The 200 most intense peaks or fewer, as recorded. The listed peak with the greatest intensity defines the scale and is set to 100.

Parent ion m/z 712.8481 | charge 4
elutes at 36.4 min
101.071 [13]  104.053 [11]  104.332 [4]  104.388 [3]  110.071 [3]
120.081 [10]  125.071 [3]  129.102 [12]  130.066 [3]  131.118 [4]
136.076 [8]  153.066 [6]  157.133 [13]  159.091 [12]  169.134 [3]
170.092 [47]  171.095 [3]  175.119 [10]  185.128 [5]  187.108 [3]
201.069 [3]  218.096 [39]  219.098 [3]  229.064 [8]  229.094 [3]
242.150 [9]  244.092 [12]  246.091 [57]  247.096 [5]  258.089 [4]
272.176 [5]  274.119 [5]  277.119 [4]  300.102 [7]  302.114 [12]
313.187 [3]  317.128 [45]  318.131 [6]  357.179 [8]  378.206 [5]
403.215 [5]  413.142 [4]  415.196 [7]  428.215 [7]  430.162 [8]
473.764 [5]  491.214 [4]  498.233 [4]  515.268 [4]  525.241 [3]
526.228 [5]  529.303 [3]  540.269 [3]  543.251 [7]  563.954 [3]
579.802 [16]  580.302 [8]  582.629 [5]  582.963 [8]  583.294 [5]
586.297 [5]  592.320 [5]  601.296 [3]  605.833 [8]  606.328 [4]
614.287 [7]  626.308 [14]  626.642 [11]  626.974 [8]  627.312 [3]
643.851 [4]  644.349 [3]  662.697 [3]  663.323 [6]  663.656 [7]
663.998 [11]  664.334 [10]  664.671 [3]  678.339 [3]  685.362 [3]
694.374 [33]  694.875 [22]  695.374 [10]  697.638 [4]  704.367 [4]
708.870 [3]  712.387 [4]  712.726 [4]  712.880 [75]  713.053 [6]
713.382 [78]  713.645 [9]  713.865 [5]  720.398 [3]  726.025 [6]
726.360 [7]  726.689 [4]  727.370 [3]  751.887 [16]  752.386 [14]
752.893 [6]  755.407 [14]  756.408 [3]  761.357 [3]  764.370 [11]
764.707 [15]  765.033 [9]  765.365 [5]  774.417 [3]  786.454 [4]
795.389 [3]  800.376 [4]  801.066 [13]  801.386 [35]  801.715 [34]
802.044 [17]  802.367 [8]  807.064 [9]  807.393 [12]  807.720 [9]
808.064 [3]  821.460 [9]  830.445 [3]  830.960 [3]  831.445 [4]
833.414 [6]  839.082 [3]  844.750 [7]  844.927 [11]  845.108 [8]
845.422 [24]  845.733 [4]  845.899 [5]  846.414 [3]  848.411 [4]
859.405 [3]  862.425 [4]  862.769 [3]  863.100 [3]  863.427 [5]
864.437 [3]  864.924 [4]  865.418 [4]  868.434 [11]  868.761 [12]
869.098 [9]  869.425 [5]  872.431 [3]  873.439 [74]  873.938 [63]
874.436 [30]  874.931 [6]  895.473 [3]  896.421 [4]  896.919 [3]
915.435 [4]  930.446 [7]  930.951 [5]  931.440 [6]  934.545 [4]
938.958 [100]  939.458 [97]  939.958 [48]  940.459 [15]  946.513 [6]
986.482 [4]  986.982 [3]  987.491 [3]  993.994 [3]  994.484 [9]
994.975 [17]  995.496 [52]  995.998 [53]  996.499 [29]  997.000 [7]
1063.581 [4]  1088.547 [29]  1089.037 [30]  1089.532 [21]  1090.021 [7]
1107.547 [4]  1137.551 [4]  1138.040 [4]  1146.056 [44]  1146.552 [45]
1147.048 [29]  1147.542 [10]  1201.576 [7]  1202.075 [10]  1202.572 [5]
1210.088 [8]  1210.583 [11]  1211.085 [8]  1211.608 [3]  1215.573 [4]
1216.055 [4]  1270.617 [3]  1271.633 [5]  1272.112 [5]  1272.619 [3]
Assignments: 175.12 y1 +R, 403.22 y3 +PM, 540.27 y4 +H, 946.51 y7 +RLH, 473.76 y7++, 579.80 y9++ +PD, 643.85 y10++ +K, 694.37 y11++ +T, 751.89 y12++ +D, 844.93 y13++ +W, 873.44 y14++ +G, 582.63 y14+++, 938.96 y15++ +M, 626.31 y15+++, 995.50 y16++ +I, 664.00 y16+++, 1088.55 y17++ +W, 726.03 y17+++, 1146.06 y18++ +D, 764.37 y18+++, 1210.09 y19++ +Q, 807.06 y19+++, 844.75 y20+++ +L, 868.43 y21+++ +A, 246.09 b2 +NM, 317.13 b3 +A, 845.90 b14++, 1272.11 b21++, 848.41 b21+++, 685.36 y11-H2O++, 864.92 y14-NH3++, 930.45 y15-NH3++, 986.48 y16-H2O++, 1137.55 y18-NH3++, 1201.58 y19-NH3++, 229.06 b2-NH3, 300.10 b3-NH3, 218.10 a2, 157.13 internal-AL-CO, 185.13 internal-AL, 242.15 internal-LQ, 244.09 internal-QD, 274.12 internal-DW-CO, 302.11 internal-DW, 313.19 internal-ALQ, 357.18 internal-LQD, 415.20 internal-DWI, 428.22 internal-ALQD, 101.07 imm Q, 104.05 imm M, 110.07 imm H, 159.09 imm W, 219.10 a2 iso1, 247.10 b2 iso1, 318.13 b3 iso1, 580.30 y9++ iso1, 582.96 y14+++ iso1, 583.29 y14+++ iso2, 626.64 y15+++ iso1, 626.97 y15+++ iso2, 627.31 y15+++ iso3, 644.35 y10++ iso1, 664.33 y16+++ iso1, 664.67 y16+++ iso2, 694.88 y11++ iso1, 695.37 y11++ iso2, 726.36 y17+++ iso1, 726.69 y17+++ iso2, 752.39 y12++ iso1, 752.89 y12++ iso2, 764.71 y18+++ iso1, 807.39 y19+++ iso1, 807.72 y19+++ iso2, 865.42 y14-NH3++ iso1, 868.76 y21+++ iso1, 869.10 y21+++ iso2, 869.43 y21+++ iso3, 873.94 y14++ iso1, 874.44 y14++ iso2, 874.93 y14++ iso3, 930.95 y15-NH3++ iso1, 939.46 y15++ iso1, 939.96 y15++ iso2, 940.46 y15++ iso3, 986.98 y16-H2O++ iso1, 987.49 y16-H2O++ iso2, 996.00 y16++ iso1, 996.50 y16++ iso2, 997.00 y16++ iso3, 1146.55 y18++ iso1, 1147.05 y18++ iso2, 1147.54 y18++ iso3, 1202.08 y19-NH3++ iso1, 1202.57 y19-NH3++ iso2, 1210.58 y19++ iso1, 1211.09 y19++ iso2, 1272.62 b21++ iso1
Top hit: NMALQDWIMGWDTKPDRLHHPMR
Reliability: 0.99
Elemental formula: C125H190N38O33S3
Theoretical neutral mass: 2847.3520 Da
Explained intensity: 65%
Bond coverage: 18 of 22
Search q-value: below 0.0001
Taxon: Akkermansia muciniphila
Order not fixed by the main ion series: N1-M2, P15-D16, R17-H19

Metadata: The analysed material came from Akkermansia muciniphila ATCC BAA-835. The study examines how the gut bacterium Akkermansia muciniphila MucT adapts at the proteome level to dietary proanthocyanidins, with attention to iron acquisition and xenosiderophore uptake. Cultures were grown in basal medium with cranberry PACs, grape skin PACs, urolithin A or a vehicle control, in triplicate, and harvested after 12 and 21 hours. Experimental condition: strain: MucT (ATCC BAA-835); material: cells; medium: basal medium; treatment: vehicle control; time: 21 h. Protease used: trypsin. Acquired on Orbitrap Exploris 480 with HCD.